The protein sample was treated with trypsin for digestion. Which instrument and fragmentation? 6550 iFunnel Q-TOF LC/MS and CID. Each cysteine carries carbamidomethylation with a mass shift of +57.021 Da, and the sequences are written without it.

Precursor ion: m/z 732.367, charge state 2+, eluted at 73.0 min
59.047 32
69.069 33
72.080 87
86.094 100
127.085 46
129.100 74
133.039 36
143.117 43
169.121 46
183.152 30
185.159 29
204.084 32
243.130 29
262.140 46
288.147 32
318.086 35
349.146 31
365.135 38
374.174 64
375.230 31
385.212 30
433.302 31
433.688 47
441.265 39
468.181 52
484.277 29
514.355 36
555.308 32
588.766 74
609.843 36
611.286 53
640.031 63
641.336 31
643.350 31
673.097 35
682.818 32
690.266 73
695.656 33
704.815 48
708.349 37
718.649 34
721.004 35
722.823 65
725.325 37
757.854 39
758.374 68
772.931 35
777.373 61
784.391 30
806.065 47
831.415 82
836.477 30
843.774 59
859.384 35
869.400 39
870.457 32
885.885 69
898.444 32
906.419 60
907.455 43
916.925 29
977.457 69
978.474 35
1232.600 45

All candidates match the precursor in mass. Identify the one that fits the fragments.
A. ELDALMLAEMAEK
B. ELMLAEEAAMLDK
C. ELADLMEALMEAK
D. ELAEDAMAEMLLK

Best fit: B

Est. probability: 90%
Explained peaks: 86.094 = immonium L/I | 243.130 = b2 | 262.140 = y2 | 374.174 = b3 | 375.230 = y3 | 611.286 = y11(2+) | 777.373 = y7 | 869.400 = b8-H2O | 906.419 = y8 | 977.457 = y9